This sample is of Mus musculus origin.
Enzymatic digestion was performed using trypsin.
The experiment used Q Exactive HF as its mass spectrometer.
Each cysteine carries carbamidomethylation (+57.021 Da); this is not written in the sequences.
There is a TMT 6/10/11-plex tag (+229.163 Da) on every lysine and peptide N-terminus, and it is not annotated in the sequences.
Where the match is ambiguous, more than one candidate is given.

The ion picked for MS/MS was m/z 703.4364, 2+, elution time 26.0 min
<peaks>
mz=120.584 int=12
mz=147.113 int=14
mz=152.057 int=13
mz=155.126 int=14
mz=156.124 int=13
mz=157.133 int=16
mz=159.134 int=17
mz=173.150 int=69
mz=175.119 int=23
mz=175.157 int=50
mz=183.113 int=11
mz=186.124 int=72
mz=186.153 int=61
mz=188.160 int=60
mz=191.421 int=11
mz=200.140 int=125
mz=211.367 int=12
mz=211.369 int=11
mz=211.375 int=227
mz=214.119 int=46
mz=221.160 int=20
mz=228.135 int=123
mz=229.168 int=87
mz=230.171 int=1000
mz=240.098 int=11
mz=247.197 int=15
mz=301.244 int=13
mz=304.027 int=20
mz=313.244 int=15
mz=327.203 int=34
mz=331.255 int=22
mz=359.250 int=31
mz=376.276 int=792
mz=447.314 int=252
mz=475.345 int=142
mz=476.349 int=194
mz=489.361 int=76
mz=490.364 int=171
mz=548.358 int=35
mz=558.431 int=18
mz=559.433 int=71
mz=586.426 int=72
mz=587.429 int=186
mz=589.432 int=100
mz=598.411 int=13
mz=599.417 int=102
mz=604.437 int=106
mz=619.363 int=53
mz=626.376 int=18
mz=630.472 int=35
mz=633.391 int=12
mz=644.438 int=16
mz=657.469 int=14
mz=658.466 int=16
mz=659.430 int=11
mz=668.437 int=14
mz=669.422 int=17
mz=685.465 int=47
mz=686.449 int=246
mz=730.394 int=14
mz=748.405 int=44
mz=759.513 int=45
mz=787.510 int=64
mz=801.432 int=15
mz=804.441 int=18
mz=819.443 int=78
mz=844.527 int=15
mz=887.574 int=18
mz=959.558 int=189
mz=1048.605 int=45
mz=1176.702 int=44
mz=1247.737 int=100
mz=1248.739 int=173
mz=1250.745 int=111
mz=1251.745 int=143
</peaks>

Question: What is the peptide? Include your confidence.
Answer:
1. KAEGDAK: almost certain, 99%

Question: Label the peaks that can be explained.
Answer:
* 230.171 = tag ion
* 359.250 = y1-NH3+
* 376.276 = y1+
* 447.314 = y2+
* 559.433 = a1+
* 587.429 = b1+
* 619.363 = y4+
* 630.472 = a2+
* 658.466 = b2+
* 730.394 = y5-H2O+
* 748.405 = y5+
* 759.513 = a3+
* 787.510 = b3+
* 801.432 = y6-H2O+
* 819.443 = y6+
* 844.527 = b4+
* 959.558 = b5+

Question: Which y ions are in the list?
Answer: y1, y2, y4, y5 and y6.

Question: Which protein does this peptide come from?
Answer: Non-histone chromosomal protein HMG-17 (Hmgn2, P09602), residues 5 to 11.

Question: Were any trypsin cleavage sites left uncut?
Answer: Number missed: 1, directly after K1.

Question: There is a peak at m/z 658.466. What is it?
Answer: The peak at m/z 658.466 is b2+: the first 2 residues (KA), charge 1+.